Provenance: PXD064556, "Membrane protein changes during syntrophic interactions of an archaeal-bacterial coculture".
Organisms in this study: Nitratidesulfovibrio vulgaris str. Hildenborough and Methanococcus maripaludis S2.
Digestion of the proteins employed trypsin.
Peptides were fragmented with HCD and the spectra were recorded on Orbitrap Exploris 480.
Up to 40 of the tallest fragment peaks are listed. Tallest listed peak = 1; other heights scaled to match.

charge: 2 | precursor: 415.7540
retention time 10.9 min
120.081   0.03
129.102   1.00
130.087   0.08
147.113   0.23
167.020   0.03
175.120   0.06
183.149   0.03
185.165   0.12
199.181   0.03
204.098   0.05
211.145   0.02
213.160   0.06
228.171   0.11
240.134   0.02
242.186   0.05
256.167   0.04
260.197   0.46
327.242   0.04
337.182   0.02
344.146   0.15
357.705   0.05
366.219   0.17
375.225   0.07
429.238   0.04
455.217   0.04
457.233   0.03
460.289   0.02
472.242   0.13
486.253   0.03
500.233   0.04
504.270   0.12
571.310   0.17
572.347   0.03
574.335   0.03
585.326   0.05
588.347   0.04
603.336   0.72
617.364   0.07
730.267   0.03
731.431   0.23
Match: VKVEDIK
ID confidence: 99%
Other candidates: nothing close
PTMs: none
Elemental formula: C37H67N9O12
Calculated monoisotopic mass: 829.4909 Da
Precursor mass error: +3.0 ppm
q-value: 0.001
Cleavage: one end was not made by the enzyme
Stretches of unproven order: none
Matched peaks: 129.102 y1-H2O, 130.087 y1-NH3, 147.113 y1, 211.145 b2-NH3, 228.171 b2, 242.186 y2-H2O, 260.197 y2, 327.242 b3, 344.146 internal VED, 357.705 y6-NH3++, 366.219 y6++, 375.225 y3, 457.233 internal VEDI, 472.242 internal KVED, 486.253 y4-H2O, 504.270 y4, 571.310 b5, 585.326 y5-H2O, 603.336 y5, 731.431 y6